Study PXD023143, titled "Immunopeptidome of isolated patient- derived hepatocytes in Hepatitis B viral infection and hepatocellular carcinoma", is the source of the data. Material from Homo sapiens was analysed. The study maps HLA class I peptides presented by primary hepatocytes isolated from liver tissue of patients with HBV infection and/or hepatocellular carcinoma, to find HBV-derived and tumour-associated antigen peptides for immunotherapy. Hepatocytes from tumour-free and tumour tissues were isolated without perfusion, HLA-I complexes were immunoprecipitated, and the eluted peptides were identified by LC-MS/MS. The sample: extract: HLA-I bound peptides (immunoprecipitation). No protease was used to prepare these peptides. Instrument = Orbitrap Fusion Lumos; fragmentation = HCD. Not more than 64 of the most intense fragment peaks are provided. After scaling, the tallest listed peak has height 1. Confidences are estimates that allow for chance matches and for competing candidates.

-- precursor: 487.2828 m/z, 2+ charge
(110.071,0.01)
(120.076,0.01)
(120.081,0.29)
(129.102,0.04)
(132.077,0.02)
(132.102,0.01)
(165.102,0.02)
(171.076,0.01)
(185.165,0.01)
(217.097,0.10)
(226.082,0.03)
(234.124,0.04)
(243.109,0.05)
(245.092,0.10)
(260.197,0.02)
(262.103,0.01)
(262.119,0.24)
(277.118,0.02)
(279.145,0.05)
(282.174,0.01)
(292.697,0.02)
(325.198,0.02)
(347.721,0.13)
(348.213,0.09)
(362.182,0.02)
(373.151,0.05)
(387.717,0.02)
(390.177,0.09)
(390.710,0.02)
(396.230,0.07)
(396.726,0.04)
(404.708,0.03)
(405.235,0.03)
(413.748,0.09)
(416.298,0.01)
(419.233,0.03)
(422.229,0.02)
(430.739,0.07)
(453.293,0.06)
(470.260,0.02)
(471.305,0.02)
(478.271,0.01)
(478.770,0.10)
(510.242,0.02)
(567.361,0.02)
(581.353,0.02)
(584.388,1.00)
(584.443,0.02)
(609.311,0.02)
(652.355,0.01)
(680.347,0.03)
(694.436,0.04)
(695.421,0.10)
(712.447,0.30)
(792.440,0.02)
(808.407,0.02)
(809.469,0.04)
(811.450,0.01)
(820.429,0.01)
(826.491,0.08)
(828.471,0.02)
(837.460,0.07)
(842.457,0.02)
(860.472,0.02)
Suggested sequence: FNQPARKI (0.99)
Mods: none; Mass error: +0.6 ppm; Backbone bonds with an ion: 6 of 7; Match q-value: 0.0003; Source protein: Large ribosomal subunit protein eL13 (RPL13, P26373); Protein positions: 26-33; Neutral mass: 972.551 Da; Residues whose order the peaks leave open: P4-A5
Fragment matches:
(110.071,0.01) ?
(120.076,0.01) ?
(120.081,0.29) immonium F
(129.102,0.04) ?
(132.077,0.02) ?
(132.102,0.01) y1
(165.102,0.02) ?
(171.076,0.01) ?
(185.165,0.01) ?
(217.097,0.10) ?
(226.082,0.03) ?
(234.124,0.04) a2
(243.109,0.05) int NQ
(245.092,0.10) b2-NH3
(260.197,0.02) y2
(262.103,0.01) ?
(262.119,0.24) b2
(277.118,0.02) ?
(279.145,0.05) ?
(282.174,0.01) ?
(292.697,0.02) y5 2+
(325.198,0.02) int PAR
(347.721,0.13) ?
(348.213,0.09) y6-NH3 2+
(362.182,0.02) a3
(373.151,0.05) b3-NH3
(387.717,0.02) ?
(390.177,0.09) b3
(390.710,0.02) ?
(396.230,0.07) ?
(396.726,0.04) ?
(404.708,0.03) ?
(405.235,0.03) y7-NH3 2+
(413.748,0.09) y7 2+
(416.298,0.01) y3
(419.233,0.03) ?
(422.229,0.02) ?
(430.739,0.07) ?
(453.293,0.06) int PARK
(470.260,0.02) ?
(471.305,0.02) ?
(478.271,0.01) ?
(478.770,0.10) precursor-NH3 2+
(510.242,0.02) ?
(567.361,0.02) y5-NH3
(581.353,0.02) ?
(584.388,1.00) y5
(584.443,0.02) ?
(609.311,0.02) ?
(652.355,0.01) ?
(680.347,0.03) ?
(694.436,0.04) ?
(695.421,0.10) y6-NH3
(712.447,0.30) y6
(792.440,0.02) ?
(808.407,0.02) ?
(809.469,0.04) y7-NH3
(811.450,0.01) ?
(820.429,0.01) ?
(826.491,0.08) y7
(828.471,0.02) ?
(837.460,0.07) ?
(842.457,0.02) b7
(860.472,0.02) ?